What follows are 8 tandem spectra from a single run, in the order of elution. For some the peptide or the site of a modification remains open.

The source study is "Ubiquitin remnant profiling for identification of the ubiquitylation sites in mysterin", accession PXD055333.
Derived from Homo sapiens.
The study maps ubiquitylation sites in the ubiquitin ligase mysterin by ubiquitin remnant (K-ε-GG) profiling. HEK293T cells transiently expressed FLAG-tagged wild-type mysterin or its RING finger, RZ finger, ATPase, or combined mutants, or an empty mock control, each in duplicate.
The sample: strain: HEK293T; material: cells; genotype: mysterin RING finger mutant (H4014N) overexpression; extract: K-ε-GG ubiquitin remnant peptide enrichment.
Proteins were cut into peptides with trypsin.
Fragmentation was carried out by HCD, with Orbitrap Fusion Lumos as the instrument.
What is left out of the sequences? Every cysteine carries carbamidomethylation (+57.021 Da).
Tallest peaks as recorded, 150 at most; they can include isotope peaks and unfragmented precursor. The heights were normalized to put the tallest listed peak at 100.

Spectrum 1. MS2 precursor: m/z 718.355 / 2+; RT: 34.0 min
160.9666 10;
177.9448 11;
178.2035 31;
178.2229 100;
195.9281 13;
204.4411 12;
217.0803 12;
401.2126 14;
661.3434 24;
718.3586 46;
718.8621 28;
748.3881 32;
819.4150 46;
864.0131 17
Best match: TDTGK(gg)ASGNLETK
Estimated confidence: good
Annotated peaks: 217.0803 b2 | 401.2126 y8-H2O^2 | 661.3434 y6 | 718.3586 p^2 | 718.8621 p^2+i | 748.3881 y7 | 819.4150 y8

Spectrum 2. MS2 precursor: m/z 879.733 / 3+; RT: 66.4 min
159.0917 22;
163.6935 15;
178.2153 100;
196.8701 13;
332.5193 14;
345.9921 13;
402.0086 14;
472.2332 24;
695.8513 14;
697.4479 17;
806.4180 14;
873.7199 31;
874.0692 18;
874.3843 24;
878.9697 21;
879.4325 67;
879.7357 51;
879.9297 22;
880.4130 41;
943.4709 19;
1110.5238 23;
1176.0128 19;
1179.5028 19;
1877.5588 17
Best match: WTEECK(gg)VLDAESMHDCVSVVK with an M+1 precursor
Estimated confidence: tentative
Annotated peaks: 159.0917 W immonium | 472.2332 y8^2 | 806.4180 y7 | 873.7199 p-NH3^3 | 943.4709 y8 | 1110.5238 y18^2

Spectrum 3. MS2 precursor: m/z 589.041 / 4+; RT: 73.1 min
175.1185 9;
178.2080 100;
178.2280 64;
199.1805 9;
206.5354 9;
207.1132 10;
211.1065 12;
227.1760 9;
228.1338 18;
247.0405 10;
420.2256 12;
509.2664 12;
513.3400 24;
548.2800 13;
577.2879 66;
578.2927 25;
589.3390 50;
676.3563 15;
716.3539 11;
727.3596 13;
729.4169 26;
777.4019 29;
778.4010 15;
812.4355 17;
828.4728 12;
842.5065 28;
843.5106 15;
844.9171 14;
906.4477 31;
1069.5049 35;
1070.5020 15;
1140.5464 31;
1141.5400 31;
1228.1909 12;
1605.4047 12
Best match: VQGYFASFAK(gg)AYETVCK(gg)R
Estimated confidence: good
Annotated peaks: 175.1185 y1 | 211.1065 b2-NH3 | 228.1338 b2 | 548.2800 int SFAK(gg) | 577.2879 y3 | 578.2927 y3+i | 676.3563 y4 | 727.3596 y10^2 | 777.4019 y5 | 778.4010 y5+i | 906.4477 y6 | 1069.5049 y7 | 1070.5020 y7+i | 1140.5464 y8 | 1141.5400 y8+i

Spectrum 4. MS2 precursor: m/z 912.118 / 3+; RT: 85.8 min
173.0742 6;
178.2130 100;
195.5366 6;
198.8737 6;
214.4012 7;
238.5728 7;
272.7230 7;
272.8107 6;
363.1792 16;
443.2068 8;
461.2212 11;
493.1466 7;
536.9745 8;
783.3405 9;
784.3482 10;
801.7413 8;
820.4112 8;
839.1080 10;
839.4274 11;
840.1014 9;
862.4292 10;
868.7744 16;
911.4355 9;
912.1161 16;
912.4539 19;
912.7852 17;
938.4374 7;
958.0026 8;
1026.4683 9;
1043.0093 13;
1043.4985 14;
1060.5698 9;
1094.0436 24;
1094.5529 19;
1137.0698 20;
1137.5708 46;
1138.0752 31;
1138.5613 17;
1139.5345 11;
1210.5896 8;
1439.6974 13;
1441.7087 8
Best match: MSK(gg)STGNFLTLTQAIDKFSADGMR with an M+1 precursor
Estimated confidence: good
Annotated peaks: 363.1792 y3 | 443.2068 b3-H2O | 461.2212 b3 | 783.3405 y7 | 784.3482 y7+i | 1026.4683 y9 | 1043.0093 y19^2 | 1137.0698 y21^2 | 1137.5708 y21^2+i | 1138.0752 y21^2+2i | 1139.5345 y10 | 1210.5896 y11 | 1439.6974 y13

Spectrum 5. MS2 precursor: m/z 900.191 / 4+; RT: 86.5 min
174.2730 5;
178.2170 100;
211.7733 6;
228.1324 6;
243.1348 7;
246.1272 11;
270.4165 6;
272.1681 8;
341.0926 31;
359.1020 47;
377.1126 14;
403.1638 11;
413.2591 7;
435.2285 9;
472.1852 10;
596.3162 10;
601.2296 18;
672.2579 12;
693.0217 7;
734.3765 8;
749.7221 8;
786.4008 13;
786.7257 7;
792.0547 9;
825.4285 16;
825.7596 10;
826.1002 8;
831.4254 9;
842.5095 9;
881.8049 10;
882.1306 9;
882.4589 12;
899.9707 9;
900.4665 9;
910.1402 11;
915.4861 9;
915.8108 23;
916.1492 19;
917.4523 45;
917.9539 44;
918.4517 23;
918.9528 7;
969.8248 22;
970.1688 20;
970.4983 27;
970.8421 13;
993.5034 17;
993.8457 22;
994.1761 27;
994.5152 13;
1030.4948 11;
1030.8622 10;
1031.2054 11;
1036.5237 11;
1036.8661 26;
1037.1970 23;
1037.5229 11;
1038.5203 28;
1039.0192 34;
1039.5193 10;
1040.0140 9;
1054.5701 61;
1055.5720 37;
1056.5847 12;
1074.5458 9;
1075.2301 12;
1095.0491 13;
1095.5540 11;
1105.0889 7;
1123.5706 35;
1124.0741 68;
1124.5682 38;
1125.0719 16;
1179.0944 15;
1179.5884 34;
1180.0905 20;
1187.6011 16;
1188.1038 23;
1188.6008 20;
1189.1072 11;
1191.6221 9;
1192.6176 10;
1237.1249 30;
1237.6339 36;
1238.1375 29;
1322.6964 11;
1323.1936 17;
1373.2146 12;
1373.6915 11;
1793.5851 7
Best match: ESCLEAYTGIVQGLK(gg)GDQENVHPDVMLVQPR with an M+1 precursor
Estimated confidence: firm
Annotated peaks: 228.1324 int VQ | 243.1348 int LE | 272.1681 y2 | 359.1020 b3-H2O | 377.1126 b3 | 403.1638 int CLE | 472.1852 b4-H2O | 596.3162 y10^2 | 601.2296 b5-H2O | 672.2579 b6-H2O | 792.0547 y20^3 | 831.4254 y14^2 | 881.8049 y23^3 | 915.4861 y24^3 | 917.4523 y16^2 | 917.9539 y16^2+i | 918.4517 y16^2+2i | 918.9528 y16^2+3i | 969.8248 y25^3 | 993.5034 y26^3 | 993.8457 y26^3+i | 994.1761 y26^3+2i | 994.5152 y26^3+3i | 1036.5237 y27^3 | 1036.8661 y27^3+i | 1037.1970 y27^3+2i | 1037.5229 y27^3+3i | 1038.5203 y17^2 | 1039.0192 y17^2+i | 1039.5193 y17^2+2i | 1040.0140 y17^2+3i | 1054.5701 y9 | 1055.5720 y9+i | 1056.5847 y9+2i | 1095.0491 y18^2 | 1095.5540 y18^2+i | 1123.5706 y19^2 | 1124.0741 y19^2+i | 1124.5682 y19^2+2i | 1125.0719 y19^2+3i | 1179.0944 y20-NH3^2 | 1179.5884 y20-NH3^2+i | 1180.0905 y20-NH3^2+2i | 1187.6011 y20^2 | 1188.1038 y20^2+i | 1188.6008 y20^2+2i | 1189.1072 y20^2+3i | 1191.6221 y10 | 1192.6176 y10+i | 1237.1249 y21^2 | 1237.6339 y21^2+i | 1238.1375 y21^2+2i

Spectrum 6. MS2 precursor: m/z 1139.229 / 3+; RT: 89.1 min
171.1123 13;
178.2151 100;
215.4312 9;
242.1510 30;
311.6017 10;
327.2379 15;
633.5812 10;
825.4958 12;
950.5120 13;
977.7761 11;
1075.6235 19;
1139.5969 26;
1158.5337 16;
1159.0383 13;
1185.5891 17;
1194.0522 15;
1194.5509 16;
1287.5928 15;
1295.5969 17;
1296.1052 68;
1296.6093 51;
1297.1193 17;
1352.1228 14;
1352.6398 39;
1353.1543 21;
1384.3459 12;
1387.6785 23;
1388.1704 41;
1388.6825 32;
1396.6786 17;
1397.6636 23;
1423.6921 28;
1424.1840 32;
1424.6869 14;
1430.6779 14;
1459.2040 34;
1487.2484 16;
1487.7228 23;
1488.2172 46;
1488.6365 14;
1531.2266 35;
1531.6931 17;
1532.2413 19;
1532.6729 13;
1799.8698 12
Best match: LGALSGAAALGFASYGAHGAQ(deam)FPDAYGK(gg)ELFDK
Estimated confidence: good
Annotated peaks: 171.1123 b2 | 242.1510 b3 | 825.4958 b10 | 950.5120 y7 | 1158.5337 y20^2 | 1159.0383 y20^2+i | 1194.0522 y21^2 | 1194.5509 y21^2+i | 1287.5928 y23-NH3^2 | 1296.1052 y23^2 | 1296.6093 y23^2+i | 1297.1193 y23^2+2i | 1352.6398 y24^2 | 1396.6786 y11 | 1423.6921 y26^2 | 1424.1840 y26^2+i | 1424.6869 y26^2+2i | 1459.2040 y27^2 | 1487.7228 y28^2 | 1488.2172 y28^2+i | 1531.2266 y29^2

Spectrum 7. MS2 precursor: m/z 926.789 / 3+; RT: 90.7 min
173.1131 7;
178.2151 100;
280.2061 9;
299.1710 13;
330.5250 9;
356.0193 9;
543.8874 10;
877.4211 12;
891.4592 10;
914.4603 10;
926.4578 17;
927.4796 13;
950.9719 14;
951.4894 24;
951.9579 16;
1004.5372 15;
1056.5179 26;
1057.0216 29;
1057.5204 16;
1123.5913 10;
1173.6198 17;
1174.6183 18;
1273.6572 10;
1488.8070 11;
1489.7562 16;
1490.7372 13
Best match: LGQYGFPNPEWSEVSEDAK(gg)QLIR with an M+1 precursor
Estimated confidence: tentative
Annotated peaks: 299.1710 b3 | 877.4211 b8 | 926.4578 p^3 | 950.9719 y15^2 | 1056.5179 y17^2 | 1057.0216 y17^2+i | 1057.5204 y17^2+2i | 1173.6198 y9 | 1174.6183 y9+i

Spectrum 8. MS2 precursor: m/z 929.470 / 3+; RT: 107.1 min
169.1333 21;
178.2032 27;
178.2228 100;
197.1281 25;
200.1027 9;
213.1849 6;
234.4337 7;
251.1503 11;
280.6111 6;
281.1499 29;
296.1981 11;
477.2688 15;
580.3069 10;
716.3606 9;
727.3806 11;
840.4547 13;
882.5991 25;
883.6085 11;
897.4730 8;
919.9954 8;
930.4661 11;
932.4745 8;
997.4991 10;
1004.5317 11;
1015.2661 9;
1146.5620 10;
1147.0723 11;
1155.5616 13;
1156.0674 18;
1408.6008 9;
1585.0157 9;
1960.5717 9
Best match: LHISEFLYDK(gg)ALTFAETSEPVVY
Estimated confidence: good
Annotated peaks: 251.1503 b2 | 281.1499 y2 | 296.1981 int PVV | 477.2688 y4 | 580.3069 b5 | 716.3606 b11^2 | 727.3806 b6 | 840.4547 b7 | 932.4745 b15^2 | 1146.5620 b19-H2O^2 | 1147.0723 b19-H2O^2+i | 1155.5616 b19^2 | 1156.0674 b19^2+i